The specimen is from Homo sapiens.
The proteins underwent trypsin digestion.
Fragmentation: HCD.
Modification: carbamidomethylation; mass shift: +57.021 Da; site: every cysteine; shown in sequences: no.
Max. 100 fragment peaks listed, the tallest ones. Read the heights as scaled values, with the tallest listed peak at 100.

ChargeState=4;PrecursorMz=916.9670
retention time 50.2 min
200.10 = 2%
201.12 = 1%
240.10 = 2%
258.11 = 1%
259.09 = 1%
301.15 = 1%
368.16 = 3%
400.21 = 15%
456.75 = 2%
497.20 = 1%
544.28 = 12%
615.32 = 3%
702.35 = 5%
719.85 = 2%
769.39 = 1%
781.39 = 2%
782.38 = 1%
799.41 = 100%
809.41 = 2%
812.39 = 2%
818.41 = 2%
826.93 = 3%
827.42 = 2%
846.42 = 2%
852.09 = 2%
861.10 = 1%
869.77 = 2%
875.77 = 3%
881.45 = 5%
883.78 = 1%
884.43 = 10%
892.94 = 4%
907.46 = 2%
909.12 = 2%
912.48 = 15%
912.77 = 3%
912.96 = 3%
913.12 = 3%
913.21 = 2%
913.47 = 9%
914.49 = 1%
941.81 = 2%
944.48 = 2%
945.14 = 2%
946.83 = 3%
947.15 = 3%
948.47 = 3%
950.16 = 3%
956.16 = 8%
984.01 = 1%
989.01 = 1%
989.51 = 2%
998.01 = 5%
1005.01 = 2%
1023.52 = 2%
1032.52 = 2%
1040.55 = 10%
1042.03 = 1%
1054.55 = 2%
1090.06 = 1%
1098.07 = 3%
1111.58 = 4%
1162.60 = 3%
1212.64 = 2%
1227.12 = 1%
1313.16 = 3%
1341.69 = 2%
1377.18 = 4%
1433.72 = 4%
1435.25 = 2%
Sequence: [-17.0265]-QQQEKGEAEALSRTLDKVSLEETAQLPSAPQGSR
Reliability: very high, 99%
Matched intensity: 78% | Protein match: Partner of Y14 and mago (PYM1, Q9BRP8) | Protein positions: 99-132 | Organism: Homo sapiens | Residues the ladder does not order: Q1-Q2, K5-R13, T14-D16, S19-L20, P30-R34
Peak annotations: 799.41 y8, 400.21 y8++, 912.48 y9, 544.28 y5, 1040.55 y10, 884.43 b16++, 956.16 b26+++, 702.35 y7, 998.01 b18++, 1433.72 b26++, 1377.18 b25++, 1111.58 y11, 615.32 y6, 1162.60 b21++, 875.77 b24+++, 1313.16 b24++, 948.47 b17++, 1098.07 b20++, 368.16 b3, 1054.55 y20-H2O++, 827.42 y16-NH3++, 852.09 b23+++, 1023.52 y10-NH3, 989.51 b18-NH3++, 1212.64 y12, 719.85 b13++, 1032.52 b19-H2O++, 1341.69 y13, 456.75 y9++, 200.10 internal-AQ, 818.41 b22+++, 240.10 b2, 781.39 y8-H2O, 1227.12 b22++, 497.20 b4, 989.01 b18-H2O++, 258.11 internal-QE, 201.12 internal-LS, 301.15 internal-TAQ, 782.38 y8-NH3, 259.09 internal-EE